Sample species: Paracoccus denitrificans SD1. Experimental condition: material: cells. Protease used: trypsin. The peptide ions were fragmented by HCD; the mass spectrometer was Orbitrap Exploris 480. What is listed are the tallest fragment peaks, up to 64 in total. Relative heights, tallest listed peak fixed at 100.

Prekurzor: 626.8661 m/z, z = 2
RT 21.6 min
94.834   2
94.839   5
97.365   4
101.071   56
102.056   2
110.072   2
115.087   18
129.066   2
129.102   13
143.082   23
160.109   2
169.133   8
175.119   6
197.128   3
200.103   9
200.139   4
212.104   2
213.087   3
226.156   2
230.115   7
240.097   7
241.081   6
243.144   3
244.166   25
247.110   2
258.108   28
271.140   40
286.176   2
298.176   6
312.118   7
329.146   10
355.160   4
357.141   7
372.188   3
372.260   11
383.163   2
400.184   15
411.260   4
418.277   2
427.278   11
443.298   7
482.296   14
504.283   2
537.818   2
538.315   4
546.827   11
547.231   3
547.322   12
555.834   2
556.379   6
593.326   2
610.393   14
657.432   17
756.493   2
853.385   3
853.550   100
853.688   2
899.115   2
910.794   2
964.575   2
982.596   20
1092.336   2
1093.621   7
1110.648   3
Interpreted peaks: y2 at 244.166, y3 at 372.260, y4 at 443.298, y5 at 556.379, y6 at 657.432, y7 at 756.493, y8 at 853.550, y8 2+ at 427.278, y9 at 982.596, y10 at 1110.648, y10 2+ at 555.834, b2 at 143.082, b3 at 271.140, b4 at 400.184, y1-H2O at 129.102, y2-H2O at 226.156, y8-H2O 2+ at 418.277, y9-H2O at 964.575, y10-NH3 at 1093.621, y10-H2O 2+ at 546.827, y10-NH3 2+ at 547.322, a2 at 115.087, a3 at 243.144, a4 at 372.188, internal-PV-CO at 169.133, internal-PV at 197.128, internal-AQ at 200.103, internal-AK at 200.139, internal-QE-CO at 230.115, internal-QE-H2O at 240.097, internal-QE at 258.108, internal-TLA at 286.176, internal-PVT at 298.176, internal-AQE at 329.146, internal-QEP at 355.160, internal-PVTL at 411.260, internal-PVTLA at 482.296, internal-PVTLAK at 610.393, Q immonium at 101.071, E immonium at 102.056
Proposed peptide: AAQEPVTLAKPK (confidence 0.99)
Modified residues: none; Error: -0.8 ppm; Explained intensity: 88%; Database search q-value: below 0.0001; Measured neutral mass: 1251.718 Da